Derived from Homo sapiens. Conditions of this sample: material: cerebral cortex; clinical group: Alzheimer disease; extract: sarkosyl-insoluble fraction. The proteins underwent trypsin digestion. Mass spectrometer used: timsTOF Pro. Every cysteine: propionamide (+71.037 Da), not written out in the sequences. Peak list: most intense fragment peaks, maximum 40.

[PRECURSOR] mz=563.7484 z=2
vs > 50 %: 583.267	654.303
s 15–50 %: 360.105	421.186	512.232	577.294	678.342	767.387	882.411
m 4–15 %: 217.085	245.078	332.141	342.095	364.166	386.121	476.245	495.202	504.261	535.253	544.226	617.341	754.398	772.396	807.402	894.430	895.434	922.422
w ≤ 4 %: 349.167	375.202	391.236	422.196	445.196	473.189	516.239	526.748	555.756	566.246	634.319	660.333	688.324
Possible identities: {"DEDLAAYCR": "very high"}
Modifications: only the fixed ones
Formula: C46H71N13O18S
Precursor mass error: +5.5 ppm
Bonds covered: 6 of 8
Source protein: 2',3'-cyclic-nucleotide 3'-phosphodiesterase (CNP, P09543)
Position in protein: 104-112
Neutral mass: 1125.482 Da
Cleavage: one end was not made by the enzyme
Residues whose order the peaks leave open: D1-E2, C8-R9
Identified fragments: 217.085 [a2]; 245.078 [b2]; 332.141 [y2-NH3]; 342.095 [b3-H2O]; 349.167 [y2]; 360.105 [b3]; 445.196 [a4]; 473.189 [b4]; 495.202 [y3-NH3]; 512.232 [y3]; 544.226 [b5]; 566.246 [y4-NH3]; 583.267 [y4]; 654.303 [y5]; 767.387 [y6]; 882.411 [y7]